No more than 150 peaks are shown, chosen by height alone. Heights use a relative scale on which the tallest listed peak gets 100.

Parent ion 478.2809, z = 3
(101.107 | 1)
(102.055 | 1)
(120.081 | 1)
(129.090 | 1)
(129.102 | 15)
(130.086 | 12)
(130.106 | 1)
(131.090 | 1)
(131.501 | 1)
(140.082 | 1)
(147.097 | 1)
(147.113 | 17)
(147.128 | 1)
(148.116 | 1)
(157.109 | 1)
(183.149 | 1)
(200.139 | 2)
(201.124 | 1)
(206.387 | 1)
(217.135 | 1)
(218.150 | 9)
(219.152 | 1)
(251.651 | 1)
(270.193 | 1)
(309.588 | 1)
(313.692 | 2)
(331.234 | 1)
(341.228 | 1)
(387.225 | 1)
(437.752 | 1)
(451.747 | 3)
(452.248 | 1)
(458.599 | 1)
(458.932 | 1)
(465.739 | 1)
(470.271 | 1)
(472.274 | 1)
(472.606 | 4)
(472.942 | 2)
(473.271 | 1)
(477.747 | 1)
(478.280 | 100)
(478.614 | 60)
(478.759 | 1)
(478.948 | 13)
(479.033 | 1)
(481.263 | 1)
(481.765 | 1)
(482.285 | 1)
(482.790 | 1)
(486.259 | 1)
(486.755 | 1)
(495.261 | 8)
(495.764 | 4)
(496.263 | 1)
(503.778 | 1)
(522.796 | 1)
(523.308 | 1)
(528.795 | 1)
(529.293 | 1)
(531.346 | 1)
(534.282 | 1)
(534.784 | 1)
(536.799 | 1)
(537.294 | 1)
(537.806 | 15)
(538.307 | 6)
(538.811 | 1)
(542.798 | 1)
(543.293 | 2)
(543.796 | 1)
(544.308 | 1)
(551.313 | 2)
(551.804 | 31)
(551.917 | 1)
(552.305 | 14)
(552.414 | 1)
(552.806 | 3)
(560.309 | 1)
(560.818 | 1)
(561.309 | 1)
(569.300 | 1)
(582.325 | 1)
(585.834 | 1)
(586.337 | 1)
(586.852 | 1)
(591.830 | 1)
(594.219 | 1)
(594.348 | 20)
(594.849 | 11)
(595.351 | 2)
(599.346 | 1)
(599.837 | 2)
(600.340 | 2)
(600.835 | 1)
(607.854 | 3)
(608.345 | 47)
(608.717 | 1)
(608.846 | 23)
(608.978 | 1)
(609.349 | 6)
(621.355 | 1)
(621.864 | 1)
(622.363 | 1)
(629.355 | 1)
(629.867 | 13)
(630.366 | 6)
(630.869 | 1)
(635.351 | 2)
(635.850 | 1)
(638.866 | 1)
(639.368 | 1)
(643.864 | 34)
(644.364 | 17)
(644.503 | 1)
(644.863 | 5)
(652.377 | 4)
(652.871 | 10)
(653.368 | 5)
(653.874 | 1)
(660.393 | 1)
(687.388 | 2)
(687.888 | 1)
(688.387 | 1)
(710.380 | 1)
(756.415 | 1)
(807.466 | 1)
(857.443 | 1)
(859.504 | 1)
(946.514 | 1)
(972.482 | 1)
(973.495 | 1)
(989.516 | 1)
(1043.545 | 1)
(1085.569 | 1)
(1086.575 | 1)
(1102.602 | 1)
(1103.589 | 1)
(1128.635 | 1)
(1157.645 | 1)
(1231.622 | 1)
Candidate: RLAERFESLLAK (0.99)
Modified residues: none; Chemical formula: C64H109N19O18; Precursor error: +0.7 ppm; Cleavages seen: 11 of 11; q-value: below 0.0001; Taxon: Akkermansia muciniphila
Annotated peaks: 147.113 y1 +K | 218.150 y2 +A | 331.234 y3 +L | 531.346 y5 +SL | 660.393 y6 +E | 807.466 y7 +F | 482.285 y8²⁺ +R | 582.325 y10²⁺ +AE | 638.866 y11²⁺ +L | 270.193 b2 +RL | 341.228 b3 +A | 470.271 b4 +E | 313.692 b5²⁺ +R | 387.225 b6²⁺ +F | 451.747 b7²⁺ +E | 989.516 b8 +S | 495.261 b8²⁺ | 1102.602 b9 +L | 551.804 b9²⁺ | 608.345 b10²⁺ +L | 643.864 b11²⁺ +A | 129.102 y1-H2O | 130.086 y1-NH3 | 200.139 y2-H2O | 201.124 y2-NH3 | 537.806 y9-H2O²⁺ | 629.867 y11-H2O²⁺ | 756.415 b6-NH3 | 972.482 b8-NH3 | 486.259 b8-H2O²⁺ | 1085.569 b9-NH3 | 542.798 b9-H2O²⁺ | 543.293 b9-NH3²⁺ | 599.346 b10-H2O²⁺ | 599.837 b10-NH3²⁺ | 635.351 b11-NH3²⁺ | 472.274 prec-H2O³⁺ | 472.606 prec-NH3³⁺ | 478.280 prec³⁺ | 101.107 imm K | 102.055 imm E | 120.081 imm F | 130.106 y1-H2O iso1 | 131.090 y1-NH3 iso1 | 148.116 y1 iso1 | 219.152 y2 iso1 | 452.248 b7²⁺ iso1 | 472.942 prec-NH3³⁺ iso1 | 478.614 prec³⁺ iso1 | 478.948 prec³⁺ iso2 | 482.790 y8²⁺ iso1 | 495.764 b8²⁺ iso1 | 496.263 b8²⁺ iso2 | 538.307 y9-H2O²⁺ iso1 | 538.811 y9-H2O²⁺ iso2 | 543.796 b9-NH3²⁺ iso1 | 552.305 b9²⁺ iso1 | 552.806 b9²⁺ iso2 | 600.340 b10-NH3²⁺ iso1 | 608.846 b10²⁺ iso1 | 609.349 b10²⁺ iso2 | 630.366 y11-H2O²⁺ iso1 | 630.869 y11-H2O²⁺ iso2 | 635.850 b11-NH3²⁺ iso1 | 639.368 y11²⁺ iso1 | 644.364 b11²⁺ iso1 | 644.863 b11²⁺ iso2 | 1086.575 b9-NH3 iso1

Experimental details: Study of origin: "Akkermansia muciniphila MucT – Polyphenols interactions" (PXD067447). Origin (species): Akkermansia muciniphila ATCC BAA-835. Sample conditions: strain: MucT (ATCC BAA-835); material: cells; medium: basal medium; treatment: vehicle control; time: 12 h. Peptides were generated by digestion with trypsin. Instrument used: Orbitrap Exploris 480. Fragmentation used: HCD.